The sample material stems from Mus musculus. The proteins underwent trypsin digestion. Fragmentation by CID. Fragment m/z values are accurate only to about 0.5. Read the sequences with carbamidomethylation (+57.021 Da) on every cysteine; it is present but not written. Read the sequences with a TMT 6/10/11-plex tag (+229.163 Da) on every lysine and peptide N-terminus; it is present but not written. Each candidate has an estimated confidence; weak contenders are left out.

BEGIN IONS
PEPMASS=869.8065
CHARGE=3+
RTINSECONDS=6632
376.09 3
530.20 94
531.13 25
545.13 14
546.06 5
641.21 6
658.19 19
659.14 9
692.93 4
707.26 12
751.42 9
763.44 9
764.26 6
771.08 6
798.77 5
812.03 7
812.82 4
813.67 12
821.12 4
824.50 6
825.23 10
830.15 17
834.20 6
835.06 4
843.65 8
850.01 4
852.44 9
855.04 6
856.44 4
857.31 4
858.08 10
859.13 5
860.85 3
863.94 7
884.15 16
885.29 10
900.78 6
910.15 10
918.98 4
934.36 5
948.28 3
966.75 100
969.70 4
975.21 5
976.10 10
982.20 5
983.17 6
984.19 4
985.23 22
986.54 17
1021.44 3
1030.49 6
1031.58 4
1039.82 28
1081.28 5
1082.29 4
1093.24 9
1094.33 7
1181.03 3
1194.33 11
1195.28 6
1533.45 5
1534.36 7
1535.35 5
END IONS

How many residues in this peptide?
19 residues.

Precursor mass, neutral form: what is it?
Computed: 2606.398 Da. Method: (m/z − 1.00728) × 3.

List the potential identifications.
{"DSLPELTPQQYFSTLQPGK": "99%"}

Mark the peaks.
m/z 376.09: y1+
m/z 530.20: y3+
m/z 531.13: y3+ isotope
m/z 545.13: b3+
m/z 546.06: b3+ isotope
m/z 641.21: y4-NH3+
m/z 658.19: y4+
m/z 659.14: y4+ isotope
m/z 751.42: b11++
m/z 763.44: y11++
m/z 771.08: b5+
m/z 825.23: b12++
m/z 966.75: b15-H2O++
m/z 985.23: b7+
m/z 1030.49: b16-H2O++
m/z 1039.82: b16++